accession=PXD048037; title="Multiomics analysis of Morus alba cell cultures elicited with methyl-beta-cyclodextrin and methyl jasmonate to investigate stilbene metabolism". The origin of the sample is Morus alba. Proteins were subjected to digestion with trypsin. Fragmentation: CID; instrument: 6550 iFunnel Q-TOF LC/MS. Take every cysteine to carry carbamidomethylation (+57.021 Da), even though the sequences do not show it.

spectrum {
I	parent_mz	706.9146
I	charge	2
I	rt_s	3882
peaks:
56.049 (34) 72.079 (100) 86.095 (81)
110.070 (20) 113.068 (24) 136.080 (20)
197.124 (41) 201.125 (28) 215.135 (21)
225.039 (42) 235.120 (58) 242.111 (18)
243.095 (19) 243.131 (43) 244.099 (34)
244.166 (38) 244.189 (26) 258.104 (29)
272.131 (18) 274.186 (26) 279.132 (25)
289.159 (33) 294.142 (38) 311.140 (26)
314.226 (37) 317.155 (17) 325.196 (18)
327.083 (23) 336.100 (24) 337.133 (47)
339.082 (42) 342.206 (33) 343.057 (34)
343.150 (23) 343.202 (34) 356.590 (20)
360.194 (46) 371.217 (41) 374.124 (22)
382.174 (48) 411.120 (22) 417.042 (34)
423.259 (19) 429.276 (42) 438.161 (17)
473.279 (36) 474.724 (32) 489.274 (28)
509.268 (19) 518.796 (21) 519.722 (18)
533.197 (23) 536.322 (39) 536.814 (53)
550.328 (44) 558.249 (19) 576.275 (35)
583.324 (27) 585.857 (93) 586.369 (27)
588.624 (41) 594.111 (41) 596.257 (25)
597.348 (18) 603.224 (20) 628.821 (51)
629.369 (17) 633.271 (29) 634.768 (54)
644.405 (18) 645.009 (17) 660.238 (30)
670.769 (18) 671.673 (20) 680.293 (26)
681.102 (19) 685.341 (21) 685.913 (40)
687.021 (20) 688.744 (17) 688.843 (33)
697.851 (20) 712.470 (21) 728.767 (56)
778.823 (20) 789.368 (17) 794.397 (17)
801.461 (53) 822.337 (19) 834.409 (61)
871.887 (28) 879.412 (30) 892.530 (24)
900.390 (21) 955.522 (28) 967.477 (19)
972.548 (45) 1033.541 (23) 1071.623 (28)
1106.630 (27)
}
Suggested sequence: ELVVK(+43.01)SQILAGGR, probability 0.90
Calculated monoisotopic mass: 1411.8147 Da
Bonds covered: 8 of 12
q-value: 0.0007
Protein: Succinate--CoA ligase [ADP-forming] subunit beta, mitochondrial (L484_005931, W9R0G6)
Protein positions: 71-83
Observed mass: 1411.815 Da
Order not fixed by the main ion series: E1-L2, S6-Q7, G11-R13
Annotation:
imm V 72.079
imm L/I 86.095
a2 215.135
b2 243.131
y3-NH3 272.131
y3 289.159
b3 342.206
y4 360.194
b4-H2O 423.259
y5 473.279
b9-NH3(2+) 518.796
y10(2+) 536.322
y11(2+) 585.857
y6 586.369
y8 801.461
y9-NH3 955.522
y9 972.548
y10 1071.623